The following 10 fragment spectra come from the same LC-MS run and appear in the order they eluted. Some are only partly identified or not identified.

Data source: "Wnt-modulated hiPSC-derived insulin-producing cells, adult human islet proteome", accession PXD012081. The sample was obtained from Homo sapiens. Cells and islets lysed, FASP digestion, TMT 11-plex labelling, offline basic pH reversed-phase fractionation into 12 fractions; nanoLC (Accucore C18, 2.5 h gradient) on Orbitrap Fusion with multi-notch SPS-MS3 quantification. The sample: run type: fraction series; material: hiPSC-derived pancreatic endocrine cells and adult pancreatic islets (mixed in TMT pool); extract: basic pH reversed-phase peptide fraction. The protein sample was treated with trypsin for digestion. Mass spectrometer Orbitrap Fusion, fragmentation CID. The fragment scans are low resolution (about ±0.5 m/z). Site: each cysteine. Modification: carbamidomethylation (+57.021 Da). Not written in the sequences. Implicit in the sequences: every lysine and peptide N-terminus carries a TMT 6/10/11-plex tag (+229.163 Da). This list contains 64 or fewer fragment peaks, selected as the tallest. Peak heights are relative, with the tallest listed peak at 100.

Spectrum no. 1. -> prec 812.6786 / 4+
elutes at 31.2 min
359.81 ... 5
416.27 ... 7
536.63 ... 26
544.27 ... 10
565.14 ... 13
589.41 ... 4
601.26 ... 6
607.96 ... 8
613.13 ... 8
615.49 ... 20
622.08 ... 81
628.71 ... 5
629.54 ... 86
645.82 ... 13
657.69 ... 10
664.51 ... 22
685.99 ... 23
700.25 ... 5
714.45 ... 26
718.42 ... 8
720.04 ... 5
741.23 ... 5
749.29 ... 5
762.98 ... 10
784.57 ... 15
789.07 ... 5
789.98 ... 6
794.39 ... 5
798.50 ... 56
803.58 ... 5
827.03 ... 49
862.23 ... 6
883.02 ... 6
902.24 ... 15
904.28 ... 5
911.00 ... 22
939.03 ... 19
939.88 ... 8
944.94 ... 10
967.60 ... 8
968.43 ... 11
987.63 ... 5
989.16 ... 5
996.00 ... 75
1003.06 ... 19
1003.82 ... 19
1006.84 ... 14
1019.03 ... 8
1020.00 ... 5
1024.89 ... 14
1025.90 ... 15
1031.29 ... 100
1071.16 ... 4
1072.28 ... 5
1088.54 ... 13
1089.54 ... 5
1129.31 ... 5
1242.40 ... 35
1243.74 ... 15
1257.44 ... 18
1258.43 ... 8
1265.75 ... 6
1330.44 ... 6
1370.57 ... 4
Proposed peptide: GEQGP[+15.9949]KGEP[+15.9949]GPAGPQGAP[+15.9949]GPAGEEGKR, probability 0.60
Neutral mass: 3246.685 Da
Ions assigned:
y3	589.41
y4	718.42
y6	904.28
y8	1072.28
y9	1129.31
y10	1242.40
y10 2+	622.08
y16 2+	862.23
y17 2+	911.00
y19 2+	996.00
y19 3+	664.51
y25 3+	944.94
b3	544.27
b4	601.26
b8	1257.44
b8 2+	629.54
b10 2+	714.45
b11 2+	762.98
b16 2+	968.43
b17 2+	1003.82
b19 2+	1088.54
b23 2+	1265.75
y4-H2O	700.25
y8 2+ or b6 2+	536.63
y9 2+ or b7 2+	565.14
b9 2+ or y12 2+	685.99
y14 2+ or b12 2+	798.50
y15 2+ or b13 2+	827.03
b8 13C	1258.43

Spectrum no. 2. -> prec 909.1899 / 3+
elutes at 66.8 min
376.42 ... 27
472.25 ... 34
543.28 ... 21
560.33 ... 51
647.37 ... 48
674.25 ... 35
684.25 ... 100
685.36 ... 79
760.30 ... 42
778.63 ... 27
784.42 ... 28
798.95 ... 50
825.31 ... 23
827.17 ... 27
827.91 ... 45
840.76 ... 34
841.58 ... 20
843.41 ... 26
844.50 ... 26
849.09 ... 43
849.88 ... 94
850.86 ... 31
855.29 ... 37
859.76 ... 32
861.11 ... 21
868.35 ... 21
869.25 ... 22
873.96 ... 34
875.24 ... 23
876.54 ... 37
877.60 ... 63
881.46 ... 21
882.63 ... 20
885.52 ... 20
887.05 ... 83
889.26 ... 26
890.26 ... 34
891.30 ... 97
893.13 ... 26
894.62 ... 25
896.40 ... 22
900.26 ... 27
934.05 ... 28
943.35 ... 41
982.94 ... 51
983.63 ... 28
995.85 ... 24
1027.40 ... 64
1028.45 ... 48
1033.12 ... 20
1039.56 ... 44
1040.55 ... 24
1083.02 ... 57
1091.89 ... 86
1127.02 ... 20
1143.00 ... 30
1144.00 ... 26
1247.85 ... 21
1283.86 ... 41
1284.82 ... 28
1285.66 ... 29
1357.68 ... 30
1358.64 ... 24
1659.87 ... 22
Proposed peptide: QNAPPKGTDTQTPAVLSPSK via the M+1 peak, probability 0.99
PTMs: only the fixed ones
Intensity explained: 30%
Bonds covered: 9 of 19
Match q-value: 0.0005
Protein: 28S rRNA (cytosine(4447)-C(5))-methyltransferase (NOP2, P46087)
Position in protein: 716-735
Neutral mass: 2724.548 Da (M+1 peak)
Order taken from the database: Q1-N2, P4-D9, T10-Q11, P13-V15, P18-S19
Ions assigned:
y1	376.42
y3	560.33
y4	647.37
y5	760.30
y11	1357.68
y17 2+	1091.89
y18 2+	1127.02
b2	472.25
b3	543.28
b11 2+	798.95
b12 2+	849.88
b15 2+	982.94
b16 2+	1039.56
b17 2+	1083.02
y13-H2O 2+	778.63
y11 13C	1358.64

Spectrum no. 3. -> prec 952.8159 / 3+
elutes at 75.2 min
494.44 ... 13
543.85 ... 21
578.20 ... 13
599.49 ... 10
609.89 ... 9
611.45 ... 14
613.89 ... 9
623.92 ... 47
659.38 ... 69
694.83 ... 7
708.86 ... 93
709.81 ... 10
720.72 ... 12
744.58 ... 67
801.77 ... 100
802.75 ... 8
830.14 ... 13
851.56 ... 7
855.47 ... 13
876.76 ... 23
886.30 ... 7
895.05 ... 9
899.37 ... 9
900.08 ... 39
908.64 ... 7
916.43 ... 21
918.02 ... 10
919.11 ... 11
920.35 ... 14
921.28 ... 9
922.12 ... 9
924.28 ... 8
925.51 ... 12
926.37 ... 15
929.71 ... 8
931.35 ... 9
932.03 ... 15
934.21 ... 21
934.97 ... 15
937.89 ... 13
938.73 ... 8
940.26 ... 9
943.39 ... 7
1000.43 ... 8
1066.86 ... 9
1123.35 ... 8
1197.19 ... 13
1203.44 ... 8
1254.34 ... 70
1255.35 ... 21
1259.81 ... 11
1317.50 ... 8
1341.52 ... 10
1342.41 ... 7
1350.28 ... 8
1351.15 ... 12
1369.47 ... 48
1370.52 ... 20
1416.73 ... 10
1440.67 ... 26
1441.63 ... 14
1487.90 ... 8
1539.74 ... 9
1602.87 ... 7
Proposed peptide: QKGTNVCAVAN[+0.9840]GGCQQLCLYR, probability 0.95
PTMs: deamidation on N11
Intensity explained: 61%
Bonds covered: 10 of 20
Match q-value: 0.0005
Protein: Prolow-density lipoprotein receptor-related protein 1 (LRP1, Q07954)
Position in protein: 2153-2173
Neutral mass: 2855.426 Da
Order taken from the database: Q1-N5, G12-Q16, L17-C18, L19-Y20
Ions assigned:
y10	1254.34
y11	1369.47
y12	1440.67
y12 2+	720.72
y13	1539.74
y15 2+	886.30
b5 2+	494.44
b6 2+	543.85
b7 2+	623.92
b8	1317.50
b8 2+	659.38
b9	1416.73
b9 2+	708.86
b10	1487.90
b10 2+	744.58
b11	1602.87
b11 2+	801.77
b16 2+	1066.86
b18 2+	1203.44
b20 2+	1341.52
b4-H2O	855.47
y8-NH3 or b17 2+	1123.35
y10 13C	1255.35
y11 13C	1370.52
y12 13C	1441.63

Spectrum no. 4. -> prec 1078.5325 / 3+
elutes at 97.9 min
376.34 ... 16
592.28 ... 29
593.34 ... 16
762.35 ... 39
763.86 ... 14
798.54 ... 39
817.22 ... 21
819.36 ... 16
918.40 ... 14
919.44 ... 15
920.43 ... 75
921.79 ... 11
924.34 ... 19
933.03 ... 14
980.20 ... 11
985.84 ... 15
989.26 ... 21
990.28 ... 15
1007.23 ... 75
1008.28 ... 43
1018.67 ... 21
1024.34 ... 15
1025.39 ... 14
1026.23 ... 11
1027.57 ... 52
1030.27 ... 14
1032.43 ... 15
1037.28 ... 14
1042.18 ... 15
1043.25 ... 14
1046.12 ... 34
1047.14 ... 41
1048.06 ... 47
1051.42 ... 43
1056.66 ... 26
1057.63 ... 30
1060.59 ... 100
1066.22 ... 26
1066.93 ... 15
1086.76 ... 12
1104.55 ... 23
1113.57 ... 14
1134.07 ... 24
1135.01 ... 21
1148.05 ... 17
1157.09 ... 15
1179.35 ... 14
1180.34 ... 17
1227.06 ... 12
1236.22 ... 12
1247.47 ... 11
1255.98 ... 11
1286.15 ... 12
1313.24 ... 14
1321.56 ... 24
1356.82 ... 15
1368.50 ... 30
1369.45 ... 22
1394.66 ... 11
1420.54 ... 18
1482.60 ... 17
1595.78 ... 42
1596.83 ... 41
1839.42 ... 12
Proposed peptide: ASVNSETESSFNINENTTASGTGLSEK via the M+1 peak, probability 0.90
PTMs: only the fixed ones
Intensity explained: 51%
Bonds covered: 13 of 26
Protein: mRNA cap guanine-N(7) methyltransferase (RNMT, O43148)
Position in protein: 20-46
Neutral mass: 3232.576 Da (M+1 peak)
Order taken from the database: A1-E6, S9-F11, N14-E15, N16-T17, T18-A19, G21-T22, G23-L24, S25-E26
Ions assigned:
y1	376.34
y3	592.28
y5	762.35
y7	920.43
y8	1007.23
y10	1179.35
y12	1394.66
y14 2+	819.36
y16 2+	933.03
b6	817.22
b7	918.40
b8	1047.14
b11	1368.50
b12	1482.60
b13	1595.78
b13 2+	798.54
b17 2+	1027.57
b19 2+	1113.57
b20 2+	1157.09
b22 2+	1236.22
b24 2+	1321.56
b8-NH3	1030.27
b19-H2O 2+	1104.55
b20-H2O 2+	1148.05
b22-H2O 2+	1227.06
y8 13C	1008.28
b11 13C	1369.45
b13 13C	1596.83

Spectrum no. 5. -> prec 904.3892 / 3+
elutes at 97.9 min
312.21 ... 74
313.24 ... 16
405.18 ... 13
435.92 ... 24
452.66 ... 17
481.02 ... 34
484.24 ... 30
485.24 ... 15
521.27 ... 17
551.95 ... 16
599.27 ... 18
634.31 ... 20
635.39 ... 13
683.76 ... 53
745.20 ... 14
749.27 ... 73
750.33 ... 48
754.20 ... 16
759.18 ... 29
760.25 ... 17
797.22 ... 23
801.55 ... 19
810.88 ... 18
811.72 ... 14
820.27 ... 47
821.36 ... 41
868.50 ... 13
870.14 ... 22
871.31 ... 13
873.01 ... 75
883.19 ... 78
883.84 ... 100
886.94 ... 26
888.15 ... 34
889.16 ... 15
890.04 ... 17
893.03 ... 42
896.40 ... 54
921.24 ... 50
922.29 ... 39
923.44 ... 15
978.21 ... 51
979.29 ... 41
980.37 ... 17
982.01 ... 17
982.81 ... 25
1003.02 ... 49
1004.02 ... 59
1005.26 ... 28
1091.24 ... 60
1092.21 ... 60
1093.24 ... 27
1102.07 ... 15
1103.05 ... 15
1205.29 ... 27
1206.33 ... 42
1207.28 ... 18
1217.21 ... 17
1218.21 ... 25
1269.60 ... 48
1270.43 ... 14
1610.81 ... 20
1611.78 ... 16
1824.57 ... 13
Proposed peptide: GFSLDATGLNCEDVDECDGN[+0.9840]HR, probability 0.98
PTMs: deamidation on N20
Intensity explained: 40%
Bonds covered: 17 of 21
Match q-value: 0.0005
Protein: Fibrillin-2 (FBN2, P35556)
Position in protein: 2602-2623
Neutral mass: 2710.146 Da
Order taken from the database: G1-S3, G19-N20, H21-R22
Ions assigned:
y2	312.21
y4	484.24
y5	599.27
y6	759.18
y7	888.15
y8	1003.02
y9	1102.07
y10	1217.21
y13 2+	810.88
y17 2+	982.01
b3	521.27
b4	634.31
b5	749.27
b6	820.27
b7	921.24
b8	978.21
b9	1091.24
b10	1205.29
b11 2+	683.76
y7-H2O	870.14
y6 13C	760.25
y7-H2O 13C	871.31
y7 13C	889.16
b8 13C	979.29

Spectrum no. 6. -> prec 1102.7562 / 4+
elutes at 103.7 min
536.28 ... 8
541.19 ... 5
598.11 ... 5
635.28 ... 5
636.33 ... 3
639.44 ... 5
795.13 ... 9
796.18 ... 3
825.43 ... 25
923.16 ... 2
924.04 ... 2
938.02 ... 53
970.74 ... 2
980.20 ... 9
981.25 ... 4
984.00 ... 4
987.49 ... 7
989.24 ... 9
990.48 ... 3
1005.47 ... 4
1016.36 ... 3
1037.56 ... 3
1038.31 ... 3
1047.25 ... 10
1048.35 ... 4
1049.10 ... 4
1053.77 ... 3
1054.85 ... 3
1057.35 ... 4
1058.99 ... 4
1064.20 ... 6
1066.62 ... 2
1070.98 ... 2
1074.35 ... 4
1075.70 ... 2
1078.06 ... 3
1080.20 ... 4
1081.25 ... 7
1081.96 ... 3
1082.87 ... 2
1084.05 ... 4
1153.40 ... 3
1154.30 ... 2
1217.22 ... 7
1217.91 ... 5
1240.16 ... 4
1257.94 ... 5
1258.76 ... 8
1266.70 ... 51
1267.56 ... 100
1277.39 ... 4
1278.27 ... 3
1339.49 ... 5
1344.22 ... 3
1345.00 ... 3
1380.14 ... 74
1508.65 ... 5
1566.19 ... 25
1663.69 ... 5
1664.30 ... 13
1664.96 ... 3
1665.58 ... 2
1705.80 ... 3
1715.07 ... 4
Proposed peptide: RPGASIQ[+0.9840]ETCISCECDPDGAVPGAPCDPVTGQCVCK, probability 0.85
PTMs: deamidation on Q7
Intensity explained: 62%
Bonds covered: 11 of 35
Protein: Laminin subunit beta-3 (LAMB3, Q13751)
Position in protein: 367-402
Neutral mass: 4406.996 Da
Order taken from the database: R1-A20, P22-A24, P25-C26, P28-V29, C35-K36
Ions assigned:
y2	536.28
y3	635.28
y4	795.13
y5	923.16
y6	980.20
y7	1081.25
y9	1277.39
y12 2+	825.43
y15 2+	938.02
b20 2+	1217.91
b21 2+	1267.56
b24 2+	1380.14
b26 2+	1508.65
b27 2+	1566.19
b29 2+	1664.30
b9-NH3	1153.40
y3 13C	636.33
y4 13C	796.18
y6 13C	981.25
b9-NH3 13C	1154.30
y9 13C	1278.27

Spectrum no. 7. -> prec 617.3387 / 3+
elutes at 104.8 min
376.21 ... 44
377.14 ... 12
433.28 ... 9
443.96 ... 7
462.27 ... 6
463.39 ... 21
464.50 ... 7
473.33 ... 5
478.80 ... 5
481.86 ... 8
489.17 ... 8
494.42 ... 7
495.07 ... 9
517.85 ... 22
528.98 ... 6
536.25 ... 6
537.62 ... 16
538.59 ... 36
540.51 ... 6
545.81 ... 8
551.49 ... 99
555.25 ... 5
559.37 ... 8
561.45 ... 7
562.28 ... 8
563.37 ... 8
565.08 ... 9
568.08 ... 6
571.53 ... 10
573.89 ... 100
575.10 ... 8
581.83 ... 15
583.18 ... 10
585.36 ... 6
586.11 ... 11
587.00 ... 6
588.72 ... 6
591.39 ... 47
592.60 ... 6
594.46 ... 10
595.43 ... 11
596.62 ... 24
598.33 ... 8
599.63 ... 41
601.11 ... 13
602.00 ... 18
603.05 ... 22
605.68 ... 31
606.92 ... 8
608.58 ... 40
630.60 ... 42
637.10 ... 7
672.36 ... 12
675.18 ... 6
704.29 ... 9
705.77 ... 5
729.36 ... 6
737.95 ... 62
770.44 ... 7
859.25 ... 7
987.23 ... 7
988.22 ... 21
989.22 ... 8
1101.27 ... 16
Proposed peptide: EVDEQ[+0.9840]MLAIQSK, probability 0.50
Neutral mass: 1848.994 Da
Ions assigned:
y1	376.21
y2	463.39
y3	591.39
y4	704.29
b6 2+	481.86
b7 2+	538.59
b8 2+	573.89
b9 2+	630.60
b11 2+	737.95
b3-H2O	555.25
b8-H2O 2+	565.08
y1 13C	377.14
y2 13C	464.50

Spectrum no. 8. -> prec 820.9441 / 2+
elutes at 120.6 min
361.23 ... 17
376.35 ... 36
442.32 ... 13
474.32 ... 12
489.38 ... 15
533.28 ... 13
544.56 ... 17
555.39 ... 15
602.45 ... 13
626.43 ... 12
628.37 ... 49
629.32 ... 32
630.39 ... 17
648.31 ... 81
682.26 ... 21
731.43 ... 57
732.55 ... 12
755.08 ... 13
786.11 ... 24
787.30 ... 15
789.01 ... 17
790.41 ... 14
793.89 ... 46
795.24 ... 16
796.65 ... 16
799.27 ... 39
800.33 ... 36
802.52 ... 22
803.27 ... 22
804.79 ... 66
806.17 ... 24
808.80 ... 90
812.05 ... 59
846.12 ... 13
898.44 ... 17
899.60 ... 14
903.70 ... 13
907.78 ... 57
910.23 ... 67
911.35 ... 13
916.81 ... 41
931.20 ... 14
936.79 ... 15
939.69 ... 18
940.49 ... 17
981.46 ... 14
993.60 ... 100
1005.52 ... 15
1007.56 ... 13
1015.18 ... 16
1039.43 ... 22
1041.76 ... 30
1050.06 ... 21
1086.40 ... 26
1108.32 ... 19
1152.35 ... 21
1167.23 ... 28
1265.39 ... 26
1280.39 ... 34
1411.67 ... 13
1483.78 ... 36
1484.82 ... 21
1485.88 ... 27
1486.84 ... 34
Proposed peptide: SSEN[+0.9840]FDELLK, probability 0.99
PTMs: deamidation on N4
Intensity explained: 31%
Bonds covered: 7 of 9
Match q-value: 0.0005
Protein: Cellular retinoic acid-binding protein 1 (CRABP1, P29762)
Position in protein: 12-21
Neutral mass: 1639.874 Da
Order taken from the database: S1-E3
Ions assigned:
y1	376.35
y2	489.38
y3	602.45
y4	731.43
y6	993.60
b3	533.28
b4	648.31
b5	795.24
b6	910.23
b7	1039.43
b8	1152.35
b9	1265.39
precursor-H2O 2+	812.05
y4 13C	732.55
b6 13C	911.35

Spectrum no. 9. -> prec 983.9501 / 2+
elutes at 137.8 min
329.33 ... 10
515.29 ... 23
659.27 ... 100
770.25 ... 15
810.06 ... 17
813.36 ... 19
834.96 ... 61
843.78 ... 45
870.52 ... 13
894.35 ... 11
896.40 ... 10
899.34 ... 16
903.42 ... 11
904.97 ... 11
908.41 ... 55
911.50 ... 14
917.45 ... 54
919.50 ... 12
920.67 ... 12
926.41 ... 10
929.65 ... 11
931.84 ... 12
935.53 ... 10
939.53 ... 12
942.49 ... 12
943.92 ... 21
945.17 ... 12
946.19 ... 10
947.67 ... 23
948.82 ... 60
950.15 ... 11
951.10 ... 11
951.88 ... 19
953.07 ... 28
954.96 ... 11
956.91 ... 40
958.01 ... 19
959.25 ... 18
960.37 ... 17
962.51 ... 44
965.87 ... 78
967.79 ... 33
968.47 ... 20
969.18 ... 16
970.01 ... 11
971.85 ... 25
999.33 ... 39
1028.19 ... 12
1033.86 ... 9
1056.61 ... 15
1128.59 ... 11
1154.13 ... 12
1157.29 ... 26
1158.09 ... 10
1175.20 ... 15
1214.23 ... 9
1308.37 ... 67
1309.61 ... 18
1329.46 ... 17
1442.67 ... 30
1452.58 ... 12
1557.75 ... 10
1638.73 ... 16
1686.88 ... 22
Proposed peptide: VWGSPGGEGTGDLDEFD, probability 0.99
PTMs: only the fixed ones
Intensity explained: 32%
Bonds covered: 12 of 16
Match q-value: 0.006
Protein: Protein OS-9 (OS9, Q13438)
Position in protein: 650-666
Neutral mass: 1965.886 Da
Order taken from the database: G3-S4, P5-G6, G11-D12, F16-D17
Ions assigned:
y7	810.06
y8	911.50
y9	968.47
y11	1154.13
y13	1308.37
y15	1452.58
y16	1638.73
b1	329.33
b2	515.29
b4	659.27
b6	813.36
b7	870.52
b8	999.33
b9	1056.61
b12	1329.46
b13	1442.67
b14	1557.75
b15	1686.88

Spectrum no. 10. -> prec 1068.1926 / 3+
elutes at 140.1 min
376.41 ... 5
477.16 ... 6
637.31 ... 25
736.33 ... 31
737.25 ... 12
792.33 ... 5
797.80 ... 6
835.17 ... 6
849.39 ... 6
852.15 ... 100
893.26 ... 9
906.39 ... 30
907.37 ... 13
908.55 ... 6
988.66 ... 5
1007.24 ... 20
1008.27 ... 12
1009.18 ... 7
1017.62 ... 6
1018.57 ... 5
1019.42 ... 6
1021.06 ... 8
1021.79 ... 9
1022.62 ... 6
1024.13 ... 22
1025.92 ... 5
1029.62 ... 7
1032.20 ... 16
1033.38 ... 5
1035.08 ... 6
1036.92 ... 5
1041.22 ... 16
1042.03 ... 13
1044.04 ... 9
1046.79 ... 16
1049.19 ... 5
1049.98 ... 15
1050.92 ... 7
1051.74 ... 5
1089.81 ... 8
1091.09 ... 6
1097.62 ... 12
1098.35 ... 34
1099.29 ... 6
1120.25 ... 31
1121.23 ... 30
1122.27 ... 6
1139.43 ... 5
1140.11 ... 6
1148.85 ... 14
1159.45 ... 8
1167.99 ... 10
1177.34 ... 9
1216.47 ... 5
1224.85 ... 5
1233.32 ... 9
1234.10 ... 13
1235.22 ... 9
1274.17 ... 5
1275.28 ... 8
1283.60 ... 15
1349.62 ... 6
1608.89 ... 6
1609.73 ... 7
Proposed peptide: TGPCFTQVN[+0.9840]NQMCQGQLTGIVCTK via the M+1 peak, probability 0.35; TGPCFTQVNN[+0.9840]QMCQGQLTGIVCTK via the M+1 peak, probability 0.30; TGPCFTQ[+0.9840]VNNQMCQGQLTGIVCTK via the M+1 peak, probability 0.20
Protein: Fibrillin-2 (FBN2, P35556)
Position in protein: 213-236
Neutral mass: 3201.556 Da (M+1 peak)
Ions assigned (first sequence):
y2	477.16
y3	637.31
y4	736.33
y5	849.39
y6	906.39
y7	1007.24
y17 2+	1091.09
b5	792.33
b6	893.26
b10	1349.62
b17 2+	1098.35
b18 2+	1148.85
b19 2+	1177.34
b20 2+	1233.32
b21 2+	1283.60
b18-H2O 2+	1139.43
b19-H2O 2+	1167.99
b21-H2O 2+	1274.17
b16-H2O 2+ or y16-H2O 2+	1032.20
y16 2+ or b16 2+	1041.22
b8 or y8	1120.25
y4 13C	737.25
y6 13C	907.37
y7 13C	1008.27